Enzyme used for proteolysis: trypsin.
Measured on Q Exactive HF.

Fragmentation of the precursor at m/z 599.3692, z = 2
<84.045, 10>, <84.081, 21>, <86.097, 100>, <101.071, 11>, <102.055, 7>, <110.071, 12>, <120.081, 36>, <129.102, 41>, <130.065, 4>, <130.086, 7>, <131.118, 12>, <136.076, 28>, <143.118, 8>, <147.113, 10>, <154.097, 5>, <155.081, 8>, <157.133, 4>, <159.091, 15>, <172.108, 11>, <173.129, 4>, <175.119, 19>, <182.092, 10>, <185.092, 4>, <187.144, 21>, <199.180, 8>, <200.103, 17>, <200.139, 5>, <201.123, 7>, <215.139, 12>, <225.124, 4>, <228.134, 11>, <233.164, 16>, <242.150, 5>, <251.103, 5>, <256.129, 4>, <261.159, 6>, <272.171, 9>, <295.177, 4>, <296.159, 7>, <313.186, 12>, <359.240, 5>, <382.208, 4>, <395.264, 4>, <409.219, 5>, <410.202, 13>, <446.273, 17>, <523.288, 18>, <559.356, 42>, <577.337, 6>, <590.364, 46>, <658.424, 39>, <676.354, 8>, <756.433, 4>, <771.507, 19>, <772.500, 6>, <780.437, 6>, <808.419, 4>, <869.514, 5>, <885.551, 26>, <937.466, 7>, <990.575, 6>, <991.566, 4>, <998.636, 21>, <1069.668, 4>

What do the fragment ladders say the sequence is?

For precursor m/z 599.3692 and charge 2+: neutral mass 1196.724 Da.

The y series goes from the C-terminus, and its starting value is water plus a proton (19.018):
y1 175.119: +156.101 = R
y3 359.240: +184.121 = possibly A + L/I
y4 446.273: +87.033 = S
y5 559.356: +113.083 = L/I
y6 658.424: +99.068 = V
y7 771.507: +113.083 = L/I
y8 885.551: +114.044 = N
y9 998.636: +113.085 = L/I
y10 1069.668: +71.032 = A
Last y -> MH+ (whole peptide): 128.06 = Q

b series, N-terminal residue first, counted from a proton (1.007):
b2 200.103: +199.096 = possibly A + Q
b3 313.186: +113.083 = L/I

From these steps alone: QALNLVLS[184.121]R. L is written for L/I.

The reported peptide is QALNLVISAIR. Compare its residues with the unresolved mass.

Gap 184.121 -> AI (184.121)
Its calculated mass is 1196.724 Da, and the precursor gives 1196.724.

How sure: near certain
Explained peaks:
175.119	y1
359.240	y3
446.273	y4
559.356	y5
658.424	y6
771.507	y7
885.551	y8
998.636	y9
1069.668	y10
200.103	b2
313.186	b3
182.092	b2-H2O
295.177	b3-H2O
296.159	b3-NH3
409.219	b4-H2O
410.202	b4-NH3
523.288	b5-NH3
101.071	a1
172.108	a2
590.364	precursor-H2O^2
173.129	int IS-CO
200.139	int LN-CO
201.123	int IS
228.134	int LN
84.045	imm(Q-NH3)
86.097	imm(L/I)